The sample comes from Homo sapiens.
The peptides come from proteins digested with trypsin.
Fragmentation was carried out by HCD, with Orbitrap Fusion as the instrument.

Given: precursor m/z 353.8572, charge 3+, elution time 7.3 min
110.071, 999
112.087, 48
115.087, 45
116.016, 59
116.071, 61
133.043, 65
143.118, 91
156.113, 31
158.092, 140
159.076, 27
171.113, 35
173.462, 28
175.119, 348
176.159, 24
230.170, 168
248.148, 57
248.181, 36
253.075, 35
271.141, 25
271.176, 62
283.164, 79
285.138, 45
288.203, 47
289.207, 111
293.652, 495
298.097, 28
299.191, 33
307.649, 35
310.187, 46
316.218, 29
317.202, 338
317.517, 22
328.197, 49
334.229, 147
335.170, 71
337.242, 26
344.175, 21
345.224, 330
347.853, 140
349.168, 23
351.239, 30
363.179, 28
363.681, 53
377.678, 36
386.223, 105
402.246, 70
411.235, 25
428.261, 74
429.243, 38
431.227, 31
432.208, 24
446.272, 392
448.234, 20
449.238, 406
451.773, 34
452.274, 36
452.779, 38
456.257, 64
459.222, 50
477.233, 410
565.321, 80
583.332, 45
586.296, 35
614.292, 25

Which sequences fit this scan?
(+229.16)-SC(+57.02)HTGLR
Match probability: 0.99

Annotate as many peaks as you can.
175.119 [y1], 288.203 [y2], 345.224 [y3], 446.272 [y4], 583.332 [y5], 317.202 [b1], 477.233 [b2], 614.292 [b3], 307.649 [b3^2], 158.092 [y1-NH3], 271.176 [y2-NH3], 328.197 [y3-NH3], 428.261 [y4-H2O], 429.243 [y4-NH3], 565.321 [y5-H2O], 283.164 [y5-H2O^2], 363.179 [y6-H2O^2], 459.222 [b2-H2O], 349.168 [b4-H2O^2], 377.678 [b5-H2O^2], 289.207 [a1], 449.238 [a2], 586.296 [a3], 347.853 [p-H2O^3], 143.118 [int(GL-CO)], 159.076 [int(TG)], 171.113 [int(GL)], 298.097 [int(C(+57.02)H)], 110.071 [immonium H], 112.087 [immonium R-NH3], 133.043 [immonium C(cam)], 230.170 [whole tag]

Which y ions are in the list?
y1, y2, y3, y4 and y5.